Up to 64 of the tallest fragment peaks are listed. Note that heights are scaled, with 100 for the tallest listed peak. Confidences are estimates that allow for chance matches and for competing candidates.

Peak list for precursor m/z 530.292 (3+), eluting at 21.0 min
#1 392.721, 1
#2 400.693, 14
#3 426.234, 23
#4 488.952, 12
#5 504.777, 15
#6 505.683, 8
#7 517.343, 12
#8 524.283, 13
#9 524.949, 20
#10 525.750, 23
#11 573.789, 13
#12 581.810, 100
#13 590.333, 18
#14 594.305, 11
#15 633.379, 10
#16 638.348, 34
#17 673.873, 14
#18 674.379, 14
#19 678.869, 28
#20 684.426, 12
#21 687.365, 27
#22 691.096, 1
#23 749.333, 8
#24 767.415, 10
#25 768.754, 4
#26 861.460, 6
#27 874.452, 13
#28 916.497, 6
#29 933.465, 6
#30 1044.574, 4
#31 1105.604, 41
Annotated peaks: 392.721 is y7++, 504.777 is y9++, 1105.604 is y10, 581.810 is y11++, 638.348 is y12++, 673.873 is y13++, 767.415 is y7-NH3, 524.283 is p-H2O+++, 674.379 is y13++ isotope
Leading candidate: ELALGPSHPAIRDGR (90%)
Chemical formula: C68H113N23O21
Calculated monoisotopic mass: 1587.8481 Da
Matched intensity: 47%
Bonds covered: 6 of 14
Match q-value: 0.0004
From protein: Aspartate aminotransferase (CHLRE_09g387726v5, A8J129)
Residues whose order the peaks leave open: E1-L2, S7-H8, P9-R15

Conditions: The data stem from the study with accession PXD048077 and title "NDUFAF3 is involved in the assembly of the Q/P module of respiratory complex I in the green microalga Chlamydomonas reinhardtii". Sample: Chlamydomonas reinhardtii. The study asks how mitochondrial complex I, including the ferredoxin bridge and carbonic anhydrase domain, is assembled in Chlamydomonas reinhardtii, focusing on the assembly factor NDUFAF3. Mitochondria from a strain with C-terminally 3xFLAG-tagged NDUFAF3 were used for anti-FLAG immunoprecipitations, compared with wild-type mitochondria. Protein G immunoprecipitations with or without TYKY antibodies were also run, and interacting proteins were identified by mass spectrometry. Sample details: material: purified mitochondria; extract: immunoprecipitation eluate. Digestion: trypsin. The measurements were made on Q Exactive.